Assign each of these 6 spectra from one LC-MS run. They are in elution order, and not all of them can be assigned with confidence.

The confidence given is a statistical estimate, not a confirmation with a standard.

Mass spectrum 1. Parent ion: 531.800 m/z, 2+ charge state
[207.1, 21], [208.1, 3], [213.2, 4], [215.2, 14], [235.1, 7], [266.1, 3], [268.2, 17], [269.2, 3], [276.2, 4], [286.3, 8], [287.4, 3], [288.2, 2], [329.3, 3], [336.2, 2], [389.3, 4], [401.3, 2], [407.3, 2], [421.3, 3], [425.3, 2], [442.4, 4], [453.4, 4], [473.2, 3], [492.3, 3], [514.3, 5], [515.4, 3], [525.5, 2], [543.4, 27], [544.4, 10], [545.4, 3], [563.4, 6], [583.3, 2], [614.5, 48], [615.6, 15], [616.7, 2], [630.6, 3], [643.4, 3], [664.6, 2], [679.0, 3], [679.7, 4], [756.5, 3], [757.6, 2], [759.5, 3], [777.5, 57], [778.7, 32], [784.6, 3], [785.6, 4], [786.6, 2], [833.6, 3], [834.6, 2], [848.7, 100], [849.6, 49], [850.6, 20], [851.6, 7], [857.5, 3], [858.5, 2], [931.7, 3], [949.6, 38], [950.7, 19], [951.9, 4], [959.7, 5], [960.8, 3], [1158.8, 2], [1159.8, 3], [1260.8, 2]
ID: ITAYATRPVA, very strong, 99%
Chemical formula: C48H79N13O14
Backbone bonds with an ion: 6 of 9
Cleavage: one end was not made by the enzyme
Fragment annotation: [(848.7, "y8"), (777.5, "y7"), (849.6, "y8 isotope"), (614.5, "y6"), (949.6, "y9"), (778.7, "y7 isotope"), (543.4, "y5"), (950.7, "y9 isotope"), (268.2, "b3-H2O or y3-H2O"), (615.6, "y6 isotope"), (215.2, "b2"), (544.4, "y5 isotope"), (286.3, "y3 or b3"), (442.4, "y4"), (421.3, "a4"), (857.5, "b8-NH3"), (525.5, "y5-H2O")]

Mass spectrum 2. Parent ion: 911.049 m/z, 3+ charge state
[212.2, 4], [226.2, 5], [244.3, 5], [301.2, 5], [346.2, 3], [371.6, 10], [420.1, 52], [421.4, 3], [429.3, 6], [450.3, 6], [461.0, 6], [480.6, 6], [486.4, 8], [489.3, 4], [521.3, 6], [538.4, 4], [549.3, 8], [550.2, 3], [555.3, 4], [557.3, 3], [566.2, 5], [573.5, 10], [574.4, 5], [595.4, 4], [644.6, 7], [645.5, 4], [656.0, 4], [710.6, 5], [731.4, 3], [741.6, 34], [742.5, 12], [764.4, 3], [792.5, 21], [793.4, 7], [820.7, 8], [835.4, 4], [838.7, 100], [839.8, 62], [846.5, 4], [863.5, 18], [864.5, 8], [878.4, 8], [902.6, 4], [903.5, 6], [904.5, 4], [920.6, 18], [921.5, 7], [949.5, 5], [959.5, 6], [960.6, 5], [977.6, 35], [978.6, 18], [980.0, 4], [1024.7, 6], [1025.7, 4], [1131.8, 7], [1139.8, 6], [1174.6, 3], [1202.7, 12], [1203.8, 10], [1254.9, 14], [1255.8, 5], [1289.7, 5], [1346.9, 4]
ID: M[Oxidation]YQGAGGE[Dehydrated]AGGPGASGMDDDAPPASGGAGPK, moderate, 80%
Fragment annotation: [(838.7, "y10"), (839.8, "y10 isotope"), (420.1, "y10^2"), (977.6, "b11"), (741.6, "y9"), (792.5, "b8"), (863.5, "b9"), (978.6, "b11 isotope"), (920.6, "b10"), (1254.9, "y14"), (742.5, "y9 isotope"), (1202.7, "b14"), (371.6, "y9^2"), (573.5, "y7"), (1203.8, "b14 isotope"), (486.4, "y6"), (864.5, "b9 isotope"), (921.5, "b10 isotope"), (793.4, "b8 isotope"), (1131.8, "b13"), (644.6, "y8"), (1024.7, "y12"), (1139.8, "y13"), (959.5, "b11-H2O"), (1289.7, "b15"), (1255.8, "y14 isotope"), (574.4, "y7 isotope"), (846.5, "b9-NH3"), (1025.7, "y12 isotope"), (1346.9, "b16"), (902.6, "b10-H2O"), (421.4, "b3-H2O")]

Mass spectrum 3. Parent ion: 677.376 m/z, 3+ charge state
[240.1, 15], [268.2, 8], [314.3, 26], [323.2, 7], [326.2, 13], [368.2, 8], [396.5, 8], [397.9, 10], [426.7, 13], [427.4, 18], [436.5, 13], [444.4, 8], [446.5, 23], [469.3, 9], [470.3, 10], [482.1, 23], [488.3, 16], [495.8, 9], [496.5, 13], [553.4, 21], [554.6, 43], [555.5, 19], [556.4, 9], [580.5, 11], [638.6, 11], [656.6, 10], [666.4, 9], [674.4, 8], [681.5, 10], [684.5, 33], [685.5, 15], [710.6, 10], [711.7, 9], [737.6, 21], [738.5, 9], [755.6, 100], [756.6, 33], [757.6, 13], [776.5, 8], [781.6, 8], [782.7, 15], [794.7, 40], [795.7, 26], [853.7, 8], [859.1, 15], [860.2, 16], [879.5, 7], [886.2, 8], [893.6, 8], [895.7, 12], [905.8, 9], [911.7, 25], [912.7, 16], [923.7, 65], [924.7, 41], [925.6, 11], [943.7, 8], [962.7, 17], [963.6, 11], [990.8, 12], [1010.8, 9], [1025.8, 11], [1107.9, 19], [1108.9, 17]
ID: KEETPVAPAPVETKPAAPVV, very strong, 99%
Chemical formula: C92H152N22O29
Backbone bonds with an ion: 10 of 19
Cleavage: one end was not made by the enzyme
Fragment annotation: [(755.6, "b7"), (923.7, "b9"), (554.6, "y11^2"), (924.7, "b9 isotope"), (684.5, "b6"), (756.6, "b7 isotope"), (314.3, "y3"), (911.7, "y9"), (553.4, "y6"), (737.6, "b7-H2O"), (1107.9, "y11"), (912.7, "y9 isotope"), (488.3, "b4"), (782.7, "y8"), (685.5, "b6 isotope"), (859.1, "b17^2"), (638.6, "y13^2 or b19^3"), (470.3, "b4-H2O"), (681.5, "y7"), (1010.8, "y10"), (666.4, "b6-H2O or b13-H2O^2"), (738.5, "b7-H2O isotope"), (893.6, "y9-H2O")]

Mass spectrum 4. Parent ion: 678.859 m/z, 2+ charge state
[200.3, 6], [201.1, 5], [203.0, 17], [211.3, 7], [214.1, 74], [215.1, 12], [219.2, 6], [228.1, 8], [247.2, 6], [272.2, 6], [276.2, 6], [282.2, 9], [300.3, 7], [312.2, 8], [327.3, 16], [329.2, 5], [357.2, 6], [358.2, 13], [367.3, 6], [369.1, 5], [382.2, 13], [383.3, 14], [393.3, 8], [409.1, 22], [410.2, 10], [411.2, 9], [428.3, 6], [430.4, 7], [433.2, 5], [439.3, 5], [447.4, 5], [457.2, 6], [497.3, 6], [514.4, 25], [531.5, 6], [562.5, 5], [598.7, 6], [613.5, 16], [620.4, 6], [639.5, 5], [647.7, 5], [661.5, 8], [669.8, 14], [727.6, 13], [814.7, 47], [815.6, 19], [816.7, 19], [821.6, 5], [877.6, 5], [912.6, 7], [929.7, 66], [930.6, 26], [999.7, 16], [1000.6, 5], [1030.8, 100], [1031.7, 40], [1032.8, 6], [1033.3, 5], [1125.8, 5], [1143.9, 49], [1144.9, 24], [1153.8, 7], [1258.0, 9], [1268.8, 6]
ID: VNLTDSNVRPLE, very strong, 99%
Chemical formula: C57H97N17O21
Backbone bonds with an ion: 9 of 11
Cleavage: one end was not made by the enzyme
Fragment annotation: [(1030.8, "y9"), (214.1, "b2"), (929.7, "y8"), (1143.9, "y10"), (814.7, "y7"), (1031.7, "y9 isotope"), (930.6, "y8 isotope"), (514.4, "y4"), (1144.9, "y10 isotope"), (815.6, "y7 isotope"), (327.3, "b3"), (613.5, "y5"), (999.7, "b9"), (669.8, "precursor-H2O^2"), (727.6, "y6"), (358.2, "y3"), (1258.0, "y11"), (912.6, "y8-NH3"), (428.3, "b4"), (1000.6, "b9 isotope"), (1125.8, "y10-H2O")]

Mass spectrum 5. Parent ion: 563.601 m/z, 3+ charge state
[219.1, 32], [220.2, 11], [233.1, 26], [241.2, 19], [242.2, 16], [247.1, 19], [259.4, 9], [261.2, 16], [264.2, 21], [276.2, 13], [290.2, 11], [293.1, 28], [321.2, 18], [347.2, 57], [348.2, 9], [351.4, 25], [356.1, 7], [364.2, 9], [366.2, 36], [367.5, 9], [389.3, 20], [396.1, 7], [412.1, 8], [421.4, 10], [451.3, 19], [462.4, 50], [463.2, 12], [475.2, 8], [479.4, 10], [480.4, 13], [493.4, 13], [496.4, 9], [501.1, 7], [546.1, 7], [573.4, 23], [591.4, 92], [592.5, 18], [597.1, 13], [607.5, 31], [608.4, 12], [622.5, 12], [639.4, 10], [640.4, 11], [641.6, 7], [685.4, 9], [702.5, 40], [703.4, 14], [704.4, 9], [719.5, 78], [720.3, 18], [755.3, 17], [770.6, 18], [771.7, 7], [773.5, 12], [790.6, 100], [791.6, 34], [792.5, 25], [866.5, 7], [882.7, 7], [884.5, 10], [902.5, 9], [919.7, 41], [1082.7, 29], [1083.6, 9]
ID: FAFIQYEAQEDATR, very strong, 99%
Chemical formula: C76H109N19O25
Backbone bonds with an ion: 11 of 13
Cleavage: one end was not made by the enzyme
Fragment annotation: [(790.6, "y7"), (591.4, "y5"), (719.5, "y6"), (347.2, "y3"), (462.4, "y4"), (919.7, "y8"), (366.2, "b3"), (791.6, "y7 isotope"), (219.1, "b2"), (607.5, "b5"), (1082.7, "y9"), (573.4, "y5-H2O"), (770.6, "b6"), (592.5, "y5 isotope"), (276.2, "y2"), (463.2, "y4 isotope"), (608.4, "b5 isotope"), (479.4, "b4"), (1083.6, "y9 isotope"), (259.4, "y2-NH3"), (882.7, "b7-NH3"), (396.1, "y7^2")]

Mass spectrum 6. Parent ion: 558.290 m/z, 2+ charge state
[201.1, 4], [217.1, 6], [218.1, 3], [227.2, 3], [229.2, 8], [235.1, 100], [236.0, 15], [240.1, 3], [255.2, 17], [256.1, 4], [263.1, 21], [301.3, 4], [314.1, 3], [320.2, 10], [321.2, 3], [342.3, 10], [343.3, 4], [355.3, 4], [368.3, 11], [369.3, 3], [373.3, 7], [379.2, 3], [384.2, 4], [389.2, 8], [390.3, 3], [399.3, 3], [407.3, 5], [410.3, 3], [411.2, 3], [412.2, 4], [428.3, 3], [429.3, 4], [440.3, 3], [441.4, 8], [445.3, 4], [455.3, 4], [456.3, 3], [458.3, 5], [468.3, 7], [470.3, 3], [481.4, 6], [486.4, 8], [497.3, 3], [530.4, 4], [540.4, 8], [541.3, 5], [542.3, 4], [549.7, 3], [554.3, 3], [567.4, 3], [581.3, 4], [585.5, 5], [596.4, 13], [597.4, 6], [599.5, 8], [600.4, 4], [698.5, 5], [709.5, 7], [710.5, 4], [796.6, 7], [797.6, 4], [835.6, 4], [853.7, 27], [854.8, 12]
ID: DFGSIDILVH, very strong, 99%
Chemical formula: C51H78N12O16
Backbone bonds with an ion: 7 of 9
Cleavage: one end was not made by the enzyme
Fragment annotation: [(235.1, "a2"), (853.7, "y8"), (263.1, "b2"), (255.2, "y2"), (596.4, "y5"), (854.8, "y8 isotope"), (368.3, "y3"), (320.2, "b3"), (389.2, "b4-H2O"), (709.5, "y6"), (796.6, "y7"), (481.4, "y4"), (597.4, "y5 isotope"), (407.3, "b4"), (710.5, "y6 isotope"), (835.6, "y8-H2O"), (797.6, "y7 isotope"), (379.2, "a4"), (369.3, "y3 isotope")]

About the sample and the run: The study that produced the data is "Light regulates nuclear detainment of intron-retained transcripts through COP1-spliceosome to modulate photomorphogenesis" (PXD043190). Species of origin: Arabidopsis thaliana. Recorded for this sample: genotype: DCS4 overexpression (Flag tag); treatment: immunoprecipitation bait DCS4 (Flag tag). Enzyme: trypsin. Precursors were fragmented using HCD; instrument: Orbitrap Fusion. Fragment m/z values are accurate only to about 0.5.